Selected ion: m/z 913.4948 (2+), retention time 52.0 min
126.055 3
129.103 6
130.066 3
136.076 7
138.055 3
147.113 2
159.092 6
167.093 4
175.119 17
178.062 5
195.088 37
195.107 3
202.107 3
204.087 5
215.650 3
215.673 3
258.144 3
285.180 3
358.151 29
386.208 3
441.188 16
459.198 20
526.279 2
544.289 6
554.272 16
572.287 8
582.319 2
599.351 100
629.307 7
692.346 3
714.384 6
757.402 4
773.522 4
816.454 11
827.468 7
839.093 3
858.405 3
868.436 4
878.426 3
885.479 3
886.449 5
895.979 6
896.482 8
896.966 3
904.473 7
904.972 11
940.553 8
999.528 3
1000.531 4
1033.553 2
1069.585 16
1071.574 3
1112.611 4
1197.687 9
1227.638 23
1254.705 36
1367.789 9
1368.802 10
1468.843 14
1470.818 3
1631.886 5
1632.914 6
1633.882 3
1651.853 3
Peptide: GHYTIGKEIIDPVLDR
ID confidence: very high
Modified residues: none | Monoisotopic mass: 1824.9734 Da | Backbone bonds with an ion: 11 of 15 | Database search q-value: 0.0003 | Precursor neutral mass: 1824.975 Da
Peak labels:
- 136.08: immonium Y
- 167.09: a2
- 175.12: y1
- 195.09: b2
- 258.14: internal KE
- 358.15: b3
- 386.21: y3-NH3
- 441.19: b4-H2O
- 459.20: b4
- 544.29: a5
- 554.27: b5-H2O
- 572.29: b5
- 582.32: y5-NH3
- 599.35: y5
- 629.31: b6
- 714.38: y6
- 757.40: b7
- 816.45: y14++
- 827.47: y7
- 868.44: b8-H2O
- 886.45: b8
- 904.97: precursor-NH3++
- 940.55: y8
- 999.53: b9
- 1000.53: b9 M+1
- 1069.59: y9
- 1112.61: b10
- 1197.69: y10
- 1227.64: b11
- 1254.71: y11
- 1367.79: y12
- 1368.80: y12 M+1
- 1468.84: y13
- 1631.89: y14
- 1651.85: b15

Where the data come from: The sample was taken from Mus musculus. Proteins were proteolysed with trypsin. Data were collected with HCD fragmentation on Q Exactive HF.